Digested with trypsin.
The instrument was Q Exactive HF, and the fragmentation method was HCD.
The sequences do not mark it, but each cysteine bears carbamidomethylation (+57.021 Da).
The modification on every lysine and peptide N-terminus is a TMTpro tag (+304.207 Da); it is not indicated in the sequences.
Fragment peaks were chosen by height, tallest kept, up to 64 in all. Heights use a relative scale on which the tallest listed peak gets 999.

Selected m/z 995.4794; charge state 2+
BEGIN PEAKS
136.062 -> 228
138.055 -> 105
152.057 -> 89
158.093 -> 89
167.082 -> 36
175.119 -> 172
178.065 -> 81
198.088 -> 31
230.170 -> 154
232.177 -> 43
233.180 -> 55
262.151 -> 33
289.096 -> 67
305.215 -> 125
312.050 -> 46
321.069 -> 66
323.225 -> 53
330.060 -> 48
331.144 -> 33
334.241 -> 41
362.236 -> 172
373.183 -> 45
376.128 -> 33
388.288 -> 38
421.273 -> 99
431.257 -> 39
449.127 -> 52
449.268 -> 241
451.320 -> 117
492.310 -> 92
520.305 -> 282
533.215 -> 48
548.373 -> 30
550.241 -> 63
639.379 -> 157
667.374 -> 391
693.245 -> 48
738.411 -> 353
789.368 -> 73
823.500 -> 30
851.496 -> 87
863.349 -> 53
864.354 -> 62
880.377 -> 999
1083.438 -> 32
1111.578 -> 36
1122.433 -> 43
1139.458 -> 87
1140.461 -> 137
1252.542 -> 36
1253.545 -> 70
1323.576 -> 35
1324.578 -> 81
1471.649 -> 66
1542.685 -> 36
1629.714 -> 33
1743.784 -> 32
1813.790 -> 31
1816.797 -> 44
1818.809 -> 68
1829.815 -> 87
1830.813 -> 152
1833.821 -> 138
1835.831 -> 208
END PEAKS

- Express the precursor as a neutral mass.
  1988.944 Da, where the mass equals 2 times (m/z − 1.00728).

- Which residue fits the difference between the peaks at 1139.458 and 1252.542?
  The residue matching the gap of 113.084 is leucine or isoleucine (L/I), residue mass 113.084.

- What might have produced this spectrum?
  GSAFAIGSDGLCCQSR
Match confidence: 0.99

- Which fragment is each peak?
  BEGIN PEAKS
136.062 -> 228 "unassigned"
138.055 -> 105 "unassigned"
152.057 -> 89 "unassigned"
158.093 -> 89 "y1-NH3"
167.082 -> 36 "unassigned"
175.119 -> 172 "y1"
178.065 -> 81 "unassigned"
198.088 -> 31 "unassigned"
230.170 -> 154 "unassigned"
232.177 -> 43 "unassigned"
233.180 -> 55 "unassigned"
262.151 -> 33 "y2"
289.096 -> 67 "internal CQ"
305.215 -> 125 "intact tag"
312.050 -> 46 "unassigned"
321.069 -> 66 "internal CC"
323.225 -> 53 "unassigned"
330.060 -> 48 "unassigned"
331.144 -> 33 "internal GLC"
334.241 -> 41 "a1"
362.236 -> 172 "b1"
373.183 -> 45 "y3-NH3"
376.128 -> 33 "internal CQS"
388.288 -> 38 "unassigned"
421.273 -> 99 "a2"
431.257 -> 39 "b2-H2O"
449.127 -> 52 "internal CCQ"
449.268 -> 241 "b2"
451.320 -> 117 "unassigned"
492.310 -> 92 "a3"
520.305 -> 282 "b3"
533.215 -> 48 "y4-NH3"
548.373 -> 30 "unassigned"
550.241 -> 63 "y4"
639.379 -> 157 "a4"
667.374 -> 391 "b4"
693.245 -> 48 "y5-NH3"
738.411 -> 353 "b5"
789.368 -> 73 "unassigned"
823.500 -> 30 "a6"
851.496 -> 87 "b6"
863.349 -> 53 "y7-NH3"
864.354 -> 62 "unassigned"
880.377 -> 999 "y7"
1083.438 -> 32 "unassigned"
1111.578 -> 36 "unassigned"
1122.433 -> 43 "y10-NH3"
1139.458 -> 87 "y10"
1140.461 -> 137 "unassigned"
1252.542 -> 36 "y11"
1253.545 -> 70 "unassigned"
1323.576 -> 35 "y12"
1324.578 -> 81 "unassigned"
1471.649 -> 66 "unassigned"
1542.685 -> 36 "unassigned"
1629.714 -> 33 "unassigned"
1743.784 -> 32 "unassigned"
1813.790 -> 31 "unassigned"
1816.797 -> 44 "unassigned"
1818.809 -> 68 "unassigned"
1829.815 -> 87 "unassigned"
1830.813 -> 152 "unassigned"
1833.821 -> 138 "unassigned"
1835.831 -> 208 "unassigned"
END PEAKS

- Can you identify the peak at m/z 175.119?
  The signal at m/z 175.119 is annotated y1: the last residue (R), charge 1+.

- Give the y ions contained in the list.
  y1, y2, y4, y7, y10, y11 and y12.